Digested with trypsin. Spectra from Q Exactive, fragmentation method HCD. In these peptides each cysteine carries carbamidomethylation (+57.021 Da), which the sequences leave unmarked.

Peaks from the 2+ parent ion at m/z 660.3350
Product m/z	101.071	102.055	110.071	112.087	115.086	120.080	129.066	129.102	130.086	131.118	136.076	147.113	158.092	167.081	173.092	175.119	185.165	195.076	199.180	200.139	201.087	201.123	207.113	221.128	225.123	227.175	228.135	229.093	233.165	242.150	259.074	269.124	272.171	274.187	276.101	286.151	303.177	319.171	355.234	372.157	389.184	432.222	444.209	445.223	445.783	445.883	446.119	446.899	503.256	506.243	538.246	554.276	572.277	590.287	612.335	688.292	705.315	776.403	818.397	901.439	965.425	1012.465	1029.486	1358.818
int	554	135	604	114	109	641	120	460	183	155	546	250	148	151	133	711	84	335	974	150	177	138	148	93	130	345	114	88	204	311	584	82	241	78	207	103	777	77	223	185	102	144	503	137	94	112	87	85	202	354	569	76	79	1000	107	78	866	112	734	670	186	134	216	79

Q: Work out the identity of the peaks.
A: 175.119 [y1]; 303.177 [y2]; 432.222 [y3]; 503.256 [y4]; 590.287 [y5]; 705.315 [y6]; 818.397 [y7]; 227.175 [b2]; 355.234 [b3]; 158.092 [y1-NH3]; 286.151 [y2-NH3]; 572.277 [y5-H2O]; 688.292 [y6-NH3]; 901.439 [y8-CH4SO]; 538.246 [y9-H2O++]; 199.180 [a2]; 173.092 [AE-CO internal]; 201.087 [AE internal]; 242.150 [LQ internal]; 276.101 [QM(+15.99) internal]; 389.184 [LQM(+15.99) internal]; 101.071 [immonium Q]; 102.055 [immonium E]; 112.087 [immonium R-NH3]

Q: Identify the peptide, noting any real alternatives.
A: {"ILQM(+15.99)LDSAEQR": "99%"}

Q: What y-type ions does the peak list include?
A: y1, y2, y3, y4, y5, y6 and y7.

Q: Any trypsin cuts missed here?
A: Zero.